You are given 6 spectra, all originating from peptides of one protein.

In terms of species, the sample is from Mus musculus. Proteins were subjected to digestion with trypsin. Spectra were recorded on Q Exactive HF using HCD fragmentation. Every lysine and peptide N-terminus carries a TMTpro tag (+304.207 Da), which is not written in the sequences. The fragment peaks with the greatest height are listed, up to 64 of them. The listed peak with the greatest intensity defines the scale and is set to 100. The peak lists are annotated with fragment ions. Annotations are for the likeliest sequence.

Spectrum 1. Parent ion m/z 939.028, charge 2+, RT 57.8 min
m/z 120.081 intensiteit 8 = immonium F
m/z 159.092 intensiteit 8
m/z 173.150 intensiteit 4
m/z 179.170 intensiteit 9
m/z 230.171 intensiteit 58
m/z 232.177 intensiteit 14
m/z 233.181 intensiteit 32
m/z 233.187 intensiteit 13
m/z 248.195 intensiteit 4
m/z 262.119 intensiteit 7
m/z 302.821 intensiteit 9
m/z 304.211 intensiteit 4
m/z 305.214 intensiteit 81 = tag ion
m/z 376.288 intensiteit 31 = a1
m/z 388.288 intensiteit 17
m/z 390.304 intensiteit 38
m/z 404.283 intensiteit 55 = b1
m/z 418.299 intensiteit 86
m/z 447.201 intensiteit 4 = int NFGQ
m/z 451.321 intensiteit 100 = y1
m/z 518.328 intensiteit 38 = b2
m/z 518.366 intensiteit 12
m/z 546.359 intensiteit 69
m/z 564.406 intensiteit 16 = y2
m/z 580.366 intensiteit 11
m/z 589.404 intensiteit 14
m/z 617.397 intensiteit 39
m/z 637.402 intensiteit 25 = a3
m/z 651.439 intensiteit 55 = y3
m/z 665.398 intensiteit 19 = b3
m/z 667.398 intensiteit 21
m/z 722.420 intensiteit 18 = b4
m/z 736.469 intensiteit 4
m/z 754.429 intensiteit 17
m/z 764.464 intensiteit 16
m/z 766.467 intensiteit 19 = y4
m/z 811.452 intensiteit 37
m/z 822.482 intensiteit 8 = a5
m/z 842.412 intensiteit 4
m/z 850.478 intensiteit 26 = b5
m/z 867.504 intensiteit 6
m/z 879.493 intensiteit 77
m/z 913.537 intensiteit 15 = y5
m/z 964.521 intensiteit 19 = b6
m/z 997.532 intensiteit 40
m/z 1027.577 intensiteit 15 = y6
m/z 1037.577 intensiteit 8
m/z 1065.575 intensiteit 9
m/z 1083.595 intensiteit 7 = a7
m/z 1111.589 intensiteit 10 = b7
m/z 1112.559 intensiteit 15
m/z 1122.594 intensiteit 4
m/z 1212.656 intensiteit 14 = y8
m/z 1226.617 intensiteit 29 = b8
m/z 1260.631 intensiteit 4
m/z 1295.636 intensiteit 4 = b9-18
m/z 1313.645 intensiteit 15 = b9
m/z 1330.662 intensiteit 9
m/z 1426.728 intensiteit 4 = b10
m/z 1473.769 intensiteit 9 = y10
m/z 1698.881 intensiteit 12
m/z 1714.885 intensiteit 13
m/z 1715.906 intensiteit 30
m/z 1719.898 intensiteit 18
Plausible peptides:
1) VNFGQNFDSLK 99%

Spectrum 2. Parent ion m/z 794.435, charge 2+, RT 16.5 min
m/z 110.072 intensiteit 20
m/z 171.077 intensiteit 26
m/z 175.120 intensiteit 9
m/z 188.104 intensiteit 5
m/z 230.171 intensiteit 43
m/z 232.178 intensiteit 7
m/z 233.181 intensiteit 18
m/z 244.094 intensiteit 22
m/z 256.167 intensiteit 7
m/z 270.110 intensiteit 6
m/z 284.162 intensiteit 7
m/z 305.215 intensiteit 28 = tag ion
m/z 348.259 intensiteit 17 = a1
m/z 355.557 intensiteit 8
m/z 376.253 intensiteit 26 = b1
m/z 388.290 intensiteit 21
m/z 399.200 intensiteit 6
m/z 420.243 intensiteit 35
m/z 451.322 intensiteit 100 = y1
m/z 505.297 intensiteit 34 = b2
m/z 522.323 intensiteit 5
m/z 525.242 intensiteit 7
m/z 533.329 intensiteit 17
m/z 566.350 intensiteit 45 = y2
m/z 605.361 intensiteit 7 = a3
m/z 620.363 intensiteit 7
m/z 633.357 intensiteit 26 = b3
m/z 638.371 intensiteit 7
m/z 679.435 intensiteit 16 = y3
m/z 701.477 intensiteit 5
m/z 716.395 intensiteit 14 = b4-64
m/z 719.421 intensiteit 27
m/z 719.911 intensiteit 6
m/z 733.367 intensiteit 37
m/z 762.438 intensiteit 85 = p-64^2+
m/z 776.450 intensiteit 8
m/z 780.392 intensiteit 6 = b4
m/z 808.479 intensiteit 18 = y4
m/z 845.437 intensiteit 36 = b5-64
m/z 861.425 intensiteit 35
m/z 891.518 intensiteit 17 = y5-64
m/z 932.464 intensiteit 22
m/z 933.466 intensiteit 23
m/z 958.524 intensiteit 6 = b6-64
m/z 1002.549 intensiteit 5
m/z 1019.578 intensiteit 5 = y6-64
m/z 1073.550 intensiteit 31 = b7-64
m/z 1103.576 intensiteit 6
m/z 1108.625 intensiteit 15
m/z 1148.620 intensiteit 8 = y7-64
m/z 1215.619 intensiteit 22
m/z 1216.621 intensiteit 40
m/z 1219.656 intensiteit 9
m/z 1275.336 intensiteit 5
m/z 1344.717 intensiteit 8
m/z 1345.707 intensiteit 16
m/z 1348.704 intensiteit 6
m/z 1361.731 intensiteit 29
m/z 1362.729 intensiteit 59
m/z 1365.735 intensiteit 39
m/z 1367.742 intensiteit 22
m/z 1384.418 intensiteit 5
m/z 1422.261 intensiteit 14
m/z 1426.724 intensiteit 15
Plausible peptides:
1) AEQM(+15.99)ELDK 99%

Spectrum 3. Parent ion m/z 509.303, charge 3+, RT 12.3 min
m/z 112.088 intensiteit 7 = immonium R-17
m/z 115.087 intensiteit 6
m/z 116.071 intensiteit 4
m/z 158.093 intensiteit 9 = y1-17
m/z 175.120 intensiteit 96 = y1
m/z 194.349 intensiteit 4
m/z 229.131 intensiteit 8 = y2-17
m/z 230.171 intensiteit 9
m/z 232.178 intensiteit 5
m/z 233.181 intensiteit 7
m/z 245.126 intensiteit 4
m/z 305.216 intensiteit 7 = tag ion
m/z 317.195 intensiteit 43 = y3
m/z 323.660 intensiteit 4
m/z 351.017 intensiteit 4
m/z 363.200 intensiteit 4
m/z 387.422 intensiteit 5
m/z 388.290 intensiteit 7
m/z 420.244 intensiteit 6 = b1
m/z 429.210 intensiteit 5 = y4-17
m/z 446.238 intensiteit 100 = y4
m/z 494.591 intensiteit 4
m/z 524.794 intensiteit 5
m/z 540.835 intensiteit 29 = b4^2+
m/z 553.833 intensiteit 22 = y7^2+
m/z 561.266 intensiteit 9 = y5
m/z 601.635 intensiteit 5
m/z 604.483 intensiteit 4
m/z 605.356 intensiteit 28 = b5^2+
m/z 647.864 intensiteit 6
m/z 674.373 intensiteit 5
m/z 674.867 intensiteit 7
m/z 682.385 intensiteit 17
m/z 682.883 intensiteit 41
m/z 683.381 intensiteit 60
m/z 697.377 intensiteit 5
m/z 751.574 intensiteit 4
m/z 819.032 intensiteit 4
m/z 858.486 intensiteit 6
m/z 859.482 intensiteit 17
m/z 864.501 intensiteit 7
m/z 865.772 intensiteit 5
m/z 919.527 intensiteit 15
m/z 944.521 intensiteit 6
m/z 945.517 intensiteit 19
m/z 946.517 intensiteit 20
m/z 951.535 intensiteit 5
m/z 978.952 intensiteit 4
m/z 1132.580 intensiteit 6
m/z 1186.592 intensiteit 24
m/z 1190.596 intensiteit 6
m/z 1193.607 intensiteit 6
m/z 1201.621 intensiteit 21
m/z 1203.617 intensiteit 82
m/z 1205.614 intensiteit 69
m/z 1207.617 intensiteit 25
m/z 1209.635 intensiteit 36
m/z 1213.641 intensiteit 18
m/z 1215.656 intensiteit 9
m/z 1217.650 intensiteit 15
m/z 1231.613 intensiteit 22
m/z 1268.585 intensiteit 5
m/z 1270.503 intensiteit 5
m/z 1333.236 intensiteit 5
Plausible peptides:
1) DKLDEAAR 99%

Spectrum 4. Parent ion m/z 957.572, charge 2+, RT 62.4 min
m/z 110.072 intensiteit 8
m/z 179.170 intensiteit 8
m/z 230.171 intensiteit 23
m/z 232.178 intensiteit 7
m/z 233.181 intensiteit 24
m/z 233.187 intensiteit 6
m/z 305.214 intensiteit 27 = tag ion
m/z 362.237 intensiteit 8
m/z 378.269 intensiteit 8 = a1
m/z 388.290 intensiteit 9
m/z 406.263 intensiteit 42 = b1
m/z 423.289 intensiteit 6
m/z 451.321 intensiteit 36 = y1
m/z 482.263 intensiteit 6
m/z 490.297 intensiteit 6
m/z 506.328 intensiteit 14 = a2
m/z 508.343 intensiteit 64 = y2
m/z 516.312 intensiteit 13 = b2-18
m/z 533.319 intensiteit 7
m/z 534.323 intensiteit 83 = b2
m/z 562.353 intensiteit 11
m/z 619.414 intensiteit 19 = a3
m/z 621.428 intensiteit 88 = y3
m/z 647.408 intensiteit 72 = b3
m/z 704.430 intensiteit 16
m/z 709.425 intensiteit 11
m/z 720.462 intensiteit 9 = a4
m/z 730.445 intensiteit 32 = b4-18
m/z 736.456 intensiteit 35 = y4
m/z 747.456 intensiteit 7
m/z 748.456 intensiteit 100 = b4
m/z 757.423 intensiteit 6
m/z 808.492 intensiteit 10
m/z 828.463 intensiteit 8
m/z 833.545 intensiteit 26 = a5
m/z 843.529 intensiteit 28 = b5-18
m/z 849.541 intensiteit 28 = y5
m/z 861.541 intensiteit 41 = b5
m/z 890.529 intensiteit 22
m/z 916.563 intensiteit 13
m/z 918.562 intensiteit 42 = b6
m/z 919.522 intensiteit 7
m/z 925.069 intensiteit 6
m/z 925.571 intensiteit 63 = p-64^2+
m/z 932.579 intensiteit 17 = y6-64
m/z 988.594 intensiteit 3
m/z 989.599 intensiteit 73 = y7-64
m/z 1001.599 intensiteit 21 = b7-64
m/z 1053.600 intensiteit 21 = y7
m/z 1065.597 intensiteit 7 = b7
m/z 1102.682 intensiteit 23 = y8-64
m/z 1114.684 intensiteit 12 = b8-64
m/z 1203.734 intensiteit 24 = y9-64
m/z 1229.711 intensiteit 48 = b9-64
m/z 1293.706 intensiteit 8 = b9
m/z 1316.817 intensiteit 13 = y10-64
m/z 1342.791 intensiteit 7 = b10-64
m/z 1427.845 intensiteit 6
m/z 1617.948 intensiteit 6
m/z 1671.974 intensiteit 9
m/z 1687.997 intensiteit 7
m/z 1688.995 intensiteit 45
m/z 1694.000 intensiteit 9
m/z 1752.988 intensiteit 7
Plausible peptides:
1) TQLTIGM(+15.99)LDLGK 99%

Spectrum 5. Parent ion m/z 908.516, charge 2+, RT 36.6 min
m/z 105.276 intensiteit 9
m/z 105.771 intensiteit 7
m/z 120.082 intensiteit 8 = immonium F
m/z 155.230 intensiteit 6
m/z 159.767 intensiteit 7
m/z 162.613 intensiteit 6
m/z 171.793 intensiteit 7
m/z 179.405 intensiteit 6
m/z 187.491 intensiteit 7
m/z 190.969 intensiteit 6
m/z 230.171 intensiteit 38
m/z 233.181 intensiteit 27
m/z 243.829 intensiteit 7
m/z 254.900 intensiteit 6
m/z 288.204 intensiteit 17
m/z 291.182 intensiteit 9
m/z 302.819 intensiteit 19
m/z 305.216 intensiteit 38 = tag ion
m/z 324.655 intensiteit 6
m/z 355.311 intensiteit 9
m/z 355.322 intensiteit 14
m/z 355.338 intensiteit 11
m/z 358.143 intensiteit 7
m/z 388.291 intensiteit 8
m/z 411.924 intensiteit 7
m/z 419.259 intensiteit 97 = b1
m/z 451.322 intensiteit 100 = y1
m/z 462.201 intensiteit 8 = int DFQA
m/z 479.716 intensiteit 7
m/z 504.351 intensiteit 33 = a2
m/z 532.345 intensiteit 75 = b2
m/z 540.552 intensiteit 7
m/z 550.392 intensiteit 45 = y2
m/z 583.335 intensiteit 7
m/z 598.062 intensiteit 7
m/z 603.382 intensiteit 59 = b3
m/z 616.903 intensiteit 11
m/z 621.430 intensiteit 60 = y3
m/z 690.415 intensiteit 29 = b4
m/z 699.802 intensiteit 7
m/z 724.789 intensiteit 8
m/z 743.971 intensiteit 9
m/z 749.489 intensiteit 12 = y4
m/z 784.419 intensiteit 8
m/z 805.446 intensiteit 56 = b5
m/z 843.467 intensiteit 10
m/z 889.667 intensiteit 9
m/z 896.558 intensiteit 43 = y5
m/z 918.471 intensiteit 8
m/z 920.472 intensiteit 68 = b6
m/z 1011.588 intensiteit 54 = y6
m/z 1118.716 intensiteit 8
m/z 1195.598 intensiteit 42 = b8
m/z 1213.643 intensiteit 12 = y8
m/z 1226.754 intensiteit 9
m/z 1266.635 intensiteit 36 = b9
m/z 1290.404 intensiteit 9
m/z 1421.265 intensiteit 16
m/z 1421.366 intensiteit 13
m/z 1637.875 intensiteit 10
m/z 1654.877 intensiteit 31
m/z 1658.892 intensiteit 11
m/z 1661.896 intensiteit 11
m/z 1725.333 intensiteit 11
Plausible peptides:
1) NIASDDFQAVK 99%

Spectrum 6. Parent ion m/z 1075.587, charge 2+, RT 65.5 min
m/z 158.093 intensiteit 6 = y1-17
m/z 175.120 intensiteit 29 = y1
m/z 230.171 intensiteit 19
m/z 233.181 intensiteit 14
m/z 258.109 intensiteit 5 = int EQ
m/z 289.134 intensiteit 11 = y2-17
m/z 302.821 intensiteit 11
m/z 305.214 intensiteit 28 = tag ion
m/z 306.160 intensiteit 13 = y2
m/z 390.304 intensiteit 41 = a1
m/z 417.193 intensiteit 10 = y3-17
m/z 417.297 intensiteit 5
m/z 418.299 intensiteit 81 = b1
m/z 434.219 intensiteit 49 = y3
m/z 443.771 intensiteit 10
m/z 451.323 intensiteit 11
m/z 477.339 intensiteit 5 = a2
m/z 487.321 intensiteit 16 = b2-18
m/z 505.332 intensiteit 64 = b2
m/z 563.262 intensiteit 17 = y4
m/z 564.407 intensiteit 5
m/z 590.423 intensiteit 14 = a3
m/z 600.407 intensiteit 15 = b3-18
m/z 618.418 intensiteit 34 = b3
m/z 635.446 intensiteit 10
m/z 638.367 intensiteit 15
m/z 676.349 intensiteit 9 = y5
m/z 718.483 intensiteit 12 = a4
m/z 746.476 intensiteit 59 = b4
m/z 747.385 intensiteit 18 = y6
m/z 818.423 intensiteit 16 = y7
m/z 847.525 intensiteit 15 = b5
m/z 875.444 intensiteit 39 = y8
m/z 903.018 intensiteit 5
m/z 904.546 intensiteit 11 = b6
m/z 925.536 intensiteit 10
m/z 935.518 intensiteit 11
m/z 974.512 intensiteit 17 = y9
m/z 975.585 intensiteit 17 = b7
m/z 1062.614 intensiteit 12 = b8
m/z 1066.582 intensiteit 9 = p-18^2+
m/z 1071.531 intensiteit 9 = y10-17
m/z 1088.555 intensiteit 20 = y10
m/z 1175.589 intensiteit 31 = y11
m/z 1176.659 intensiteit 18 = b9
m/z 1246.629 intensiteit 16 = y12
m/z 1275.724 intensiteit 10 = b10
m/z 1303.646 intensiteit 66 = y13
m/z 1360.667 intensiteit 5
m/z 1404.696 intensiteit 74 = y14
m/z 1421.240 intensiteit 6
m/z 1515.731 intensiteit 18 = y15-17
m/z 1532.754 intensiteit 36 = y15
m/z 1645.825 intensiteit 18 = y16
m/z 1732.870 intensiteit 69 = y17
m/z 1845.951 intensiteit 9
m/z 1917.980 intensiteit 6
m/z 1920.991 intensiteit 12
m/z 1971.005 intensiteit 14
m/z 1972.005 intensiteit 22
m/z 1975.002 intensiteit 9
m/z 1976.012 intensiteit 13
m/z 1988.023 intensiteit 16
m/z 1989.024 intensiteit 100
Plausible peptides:
1) LSLQTGASNVGAAIEQMR 99%

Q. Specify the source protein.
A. Collagen alpha-5(VI) chain (Col6a5, A6H584).